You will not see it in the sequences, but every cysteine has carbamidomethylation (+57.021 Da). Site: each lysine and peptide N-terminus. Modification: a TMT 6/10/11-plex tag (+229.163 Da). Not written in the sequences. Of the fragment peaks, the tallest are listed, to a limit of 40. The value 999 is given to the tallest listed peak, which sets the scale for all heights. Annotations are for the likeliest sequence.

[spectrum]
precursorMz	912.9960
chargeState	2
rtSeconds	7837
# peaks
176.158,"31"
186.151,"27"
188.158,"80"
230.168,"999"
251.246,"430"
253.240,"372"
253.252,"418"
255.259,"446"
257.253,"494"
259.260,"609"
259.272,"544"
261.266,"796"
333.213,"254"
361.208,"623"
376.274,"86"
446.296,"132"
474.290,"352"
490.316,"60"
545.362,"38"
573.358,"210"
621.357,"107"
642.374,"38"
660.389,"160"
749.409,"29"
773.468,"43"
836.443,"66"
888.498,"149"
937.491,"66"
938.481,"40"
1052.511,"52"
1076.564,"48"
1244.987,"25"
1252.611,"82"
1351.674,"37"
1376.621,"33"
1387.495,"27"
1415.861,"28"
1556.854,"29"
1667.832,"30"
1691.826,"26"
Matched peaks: 230.168 (cleaved tag) | 333.213 (a(1)) | 361.208 (b(1)) | 376.274 (y(1)) | 446.296 (a(2)) | 474.290 (b(2)) | 490.316 (y(2)) | 545.362 (a(3)) | 573.358 (b(3)) | 621.357 (y(3)) | 642.374 (b(4)-H2O) | 660.389 (b(4)) | 749.409 (y(4)) | 773.468 (b(5)) | 836.443 (y(5)) | 888.498 (b(6)) | 937.491 (y(6)) | 1052.511 (y(7)) | 1076.564 (b(8))
ID: MIVSLDTSQMNK
Certainty: almost certain, 99%
Mods: only the fixed ones
Theoretical neutral mass: 1823.9891 Da
Intensity explained: 43%
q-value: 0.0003
Species: Mytilus galloprovincialis
Precursor neutral mass: 1823.977 Da
Order taken from the database: none

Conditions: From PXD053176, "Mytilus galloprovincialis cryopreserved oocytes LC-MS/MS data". The biological material was derived from Mytilus galloprovincialis. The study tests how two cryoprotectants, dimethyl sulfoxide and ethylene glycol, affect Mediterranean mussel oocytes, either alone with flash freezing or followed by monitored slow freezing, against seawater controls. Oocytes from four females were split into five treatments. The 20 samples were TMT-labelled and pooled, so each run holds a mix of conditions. Recorded for this sample: material: oocytes; multiplexed conditions: seawater control, DMSO 1.5 M, ethylene glycol 1.5 M, each cryoprotectant with flash freezing or monitored slow freezing; fraction: 7. Protein cleavage by trypsin. Acquisition instrument: LTQ Orbitrap Elite.